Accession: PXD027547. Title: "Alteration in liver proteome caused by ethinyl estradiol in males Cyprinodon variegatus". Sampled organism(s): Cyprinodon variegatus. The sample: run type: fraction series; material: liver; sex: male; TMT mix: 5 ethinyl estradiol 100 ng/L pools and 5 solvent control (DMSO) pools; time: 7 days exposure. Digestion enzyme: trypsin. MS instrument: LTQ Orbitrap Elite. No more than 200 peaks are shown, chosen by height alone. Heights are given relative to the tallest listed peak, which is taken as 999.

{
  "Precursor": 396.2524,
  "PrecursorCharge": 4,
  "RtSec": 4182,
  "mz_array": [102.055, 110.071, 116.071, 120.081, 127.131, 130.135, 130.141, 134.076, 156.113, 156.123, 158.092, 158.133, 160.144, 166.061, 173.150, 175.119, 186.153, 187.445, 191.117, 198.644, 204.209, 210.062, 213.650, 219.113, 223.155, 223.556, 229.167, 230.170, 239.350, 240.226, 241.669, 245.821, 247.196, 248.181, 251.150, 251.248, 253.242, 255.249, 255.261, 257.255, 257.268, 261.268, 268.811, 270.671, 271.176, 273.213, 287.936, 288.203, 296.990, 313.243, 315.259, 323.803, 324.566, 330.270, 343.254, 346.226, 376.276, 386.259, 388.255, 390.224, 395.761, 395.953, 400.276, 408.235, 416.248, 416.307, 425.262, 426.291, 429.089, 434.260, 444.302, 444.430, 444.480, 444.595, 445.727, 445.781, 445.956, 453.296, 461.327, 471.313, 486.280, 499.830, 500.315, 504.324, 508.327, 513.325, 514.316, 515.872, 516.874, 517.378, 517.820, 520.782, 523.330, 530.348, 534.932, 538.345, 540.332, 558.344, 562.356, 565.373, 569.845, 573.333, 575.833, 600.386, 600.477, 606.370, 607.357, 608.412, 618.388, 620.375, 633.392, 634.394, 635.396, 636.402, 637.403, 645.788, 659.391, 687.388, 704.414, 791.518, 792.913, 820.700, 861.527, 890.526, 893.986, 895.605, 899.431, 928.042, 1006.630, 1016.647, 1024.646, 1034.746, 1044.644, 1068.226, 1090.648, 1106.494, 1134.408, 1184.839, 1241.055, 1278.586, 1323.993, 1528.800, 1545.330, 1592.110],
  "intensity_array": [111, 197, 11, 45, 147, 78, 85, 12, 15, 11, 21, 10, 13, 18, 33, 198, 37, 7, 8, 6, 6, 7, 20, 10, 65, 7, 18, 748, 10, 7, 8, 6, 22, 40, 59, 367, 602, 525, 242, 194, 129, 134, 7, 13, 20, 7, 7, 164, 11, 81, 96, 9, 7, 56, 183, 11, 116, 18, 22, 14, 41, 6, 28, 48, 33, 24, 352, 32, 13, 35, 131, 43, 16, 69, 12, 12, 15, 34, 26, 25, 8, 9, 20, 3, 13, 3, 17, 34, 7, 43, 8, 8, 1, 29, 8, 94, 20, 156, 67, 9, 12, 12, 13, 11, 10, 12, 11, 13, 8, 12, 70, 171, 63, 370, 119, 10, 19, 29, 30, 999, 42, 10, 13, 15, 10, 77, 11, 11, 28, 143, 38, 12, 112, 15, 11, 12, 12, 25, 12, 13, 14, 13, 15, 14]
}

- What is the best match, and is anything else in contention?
  (tmt)-LTNEK(tmt)IHLR, firm

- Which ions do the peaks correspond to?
  102.055 E immonium, 110.071 H immonium, 127.131 reporter ion, 130.135 reporter ion, 130.141 reporter ion, 158.092 y1-NH3, 175.119 y1, 230.170 intact tag, 271.176 y2-NH3, 288.203 y2, 315.259 a1, 343.254 b1, 408.235 y3-NH3, 416.307 a2, 425.262 y3, 426.291 b2-H2O, 444.302 b2, 514.316 b5-NH3 2+, 530.348 a3, 538.345 y4, 540.332 b3-H2O, 558.344 b3, 569.845 y7 2+, 608.412 internal K(tmt)IH, 620.375 y8 2+, 659.391 a4, 687.388 b4, 895.605 y5, 1006.630 y6-H2O, 1016.647 a5, 1024.646 y6, 1044.644 b5

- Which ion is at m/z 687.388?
  For m/z 687.388, the assignment is b4: the first 4 residues (LTNE), charge 1+.

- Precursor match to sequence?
  The deviation from the calculated m/z of 396.2515 is +2.3 ppm.

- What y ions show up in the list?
  y1, y2, y3, y4, y5, y6, y7 and y8.

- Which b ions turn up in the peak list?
  b1, b2, b3, b4 and b5.